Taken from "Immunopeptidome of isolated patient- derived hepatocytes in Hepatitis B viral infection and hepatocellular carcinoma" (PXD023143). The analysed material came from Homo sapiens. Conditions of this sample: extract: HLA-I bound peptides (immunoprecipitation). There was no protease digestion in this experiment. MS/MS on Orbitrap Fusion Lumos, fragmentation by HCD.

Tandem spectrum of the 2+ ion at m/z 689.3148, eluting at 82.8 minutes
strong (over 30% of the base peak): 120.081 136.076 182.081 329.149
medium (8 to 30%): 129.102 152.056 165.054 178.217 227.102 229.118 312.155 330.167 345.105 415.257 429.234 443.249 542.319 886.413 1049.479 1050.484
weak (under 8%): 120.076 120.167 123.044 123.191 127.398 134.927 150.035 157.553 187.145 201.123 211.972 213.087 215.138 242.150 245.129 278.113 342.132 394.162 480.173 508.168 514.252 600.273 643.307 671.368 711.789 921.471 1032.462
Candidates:
- LTDLVDDNYFY (prob. 99%)
Modifications: none
Precursor error: +1.0 ppm
Bonds covered: 7 of 10
Taxon: Homo sapiens
Measured neutral mass: 1376.615 Da
Order not shown by the fragments: L1-T2, D6-N8
Explained peaks:
Imm-F: 120.081
Imm-Y: 136.076
y1: 182.081
a2: 187.145
int(DL-CO): 201.123
b2: 215.138
int(DL): 229.118
int(NY): 278.113
b3-H2O: 312.155
y2: 329.149
b3: 330.167
int(DDN): 345.105
a4: 415.257
int(TDLV): 429.234
b4: 443.249
int(DDNY): 508.168
b5: 542.319
b8: 886.413
b9-NH3: 1032.462
b9: 1049.479
b9 M+1: 1050.484